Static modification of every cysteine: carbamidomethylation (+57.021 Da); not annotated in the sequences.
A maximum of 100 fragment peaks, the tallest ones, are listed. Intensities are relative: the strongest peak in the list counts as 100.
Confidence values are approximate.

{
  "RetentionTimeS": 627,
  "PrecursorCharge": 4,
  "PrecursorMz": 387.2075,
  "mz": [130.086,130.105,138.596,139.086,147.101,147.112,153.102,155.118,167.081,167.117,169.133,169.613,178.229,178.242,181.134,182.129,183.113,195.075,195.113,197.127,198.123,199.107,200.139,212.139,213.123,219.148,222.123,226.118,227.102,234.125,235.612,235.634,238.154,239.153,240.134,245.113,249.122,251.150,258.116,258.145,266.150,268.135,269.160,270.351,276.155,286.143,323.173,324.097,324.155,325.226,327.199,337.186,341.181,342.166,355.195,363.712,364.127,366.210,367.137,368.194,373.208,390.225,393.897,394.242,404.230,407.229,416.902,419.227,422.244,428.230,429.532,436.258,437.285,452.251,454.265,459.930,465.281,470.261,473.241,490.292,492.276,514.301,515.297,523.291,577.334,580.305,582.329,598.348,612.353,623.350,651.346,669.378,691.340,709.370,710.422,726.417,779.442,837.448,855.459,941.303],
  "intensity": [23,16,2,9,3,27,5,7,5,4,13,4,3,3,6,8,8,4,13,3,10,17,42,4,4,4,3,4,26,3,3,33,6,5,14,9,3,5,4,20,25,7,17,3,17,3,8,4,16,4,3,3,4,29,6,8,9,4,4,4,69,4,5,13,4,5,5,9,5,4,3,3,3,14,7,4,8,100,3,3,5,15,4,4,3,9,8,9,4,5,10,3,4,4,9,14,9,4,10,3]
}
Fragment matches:
130.086	y1-NH3
147.112	y1
167.117	int. PP-CO
169.133	int. PV-CO
182.129	b2-H2O
183.113	b2-NH3
195.113	int. PP
197.127	int. PV
199.107	int. PE-CO
200.139	b2
227.102	int. PE
235.634	y4 2+
258.145	y2-H2O
269.160	b3-H3PO4
276.155	y2
324.155	int. PPE
325.226	int. PVK
355.195	y3-H2O
363.712	y7 2+
364.127	int. S[Phospho]PV
366.210	b4-H3PO4
367.137	b3
373.208	y3
390.225	b8-H3PO4 2+
393.897	y11 3+
394.242	int. AKPP
419.227	y8-H2O 2+
428.230	y8 2+
452.251	y4-H2O
454.265	int. PVKE
465.281	b5-H3PO4
470.261	y4
492.276	y9 2+
582.329	int. PVKEGA
598.348	y5
691.340	b13-H2O 2+
726.417	y7
779.442	b8-H3PO4
837.448	y8-H2O
855.459	y8
Best match: AKS[Phospho]PVKEGAKPPEK
Certainty: 99%
Formula: C65H113N18O23P | Calculated monoisotopic mass: 1544.7964 Da | Precursor error: +2.9 ppm | Bonds covered: 10 of 13 | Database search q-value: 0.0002 | Source protein: Neurofilament heavy polypeptide (Nefh, P19246) | Position in protein: 813-826 | Species: Mus musculus | Observed mass: 1544.801 Da | Order not fixed by the main ion series: A1-K2, P4-V5, G8-A9

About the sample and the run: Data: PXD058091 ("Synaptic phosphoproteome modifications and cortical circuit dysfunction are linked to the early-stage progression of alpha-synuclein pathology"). The sample was sourced from Mus musculus. Sample conditions: strain: C57; material: sensorimotor cortex homogenate; treatment: monomeric alpha-synuclein (control); time: 3 months post-injection; extract: phosphopeptide enrichment (PolyMAC). Digest: trypsin. Run on Orbitrap Fusion Lumos, fragmented with HCD.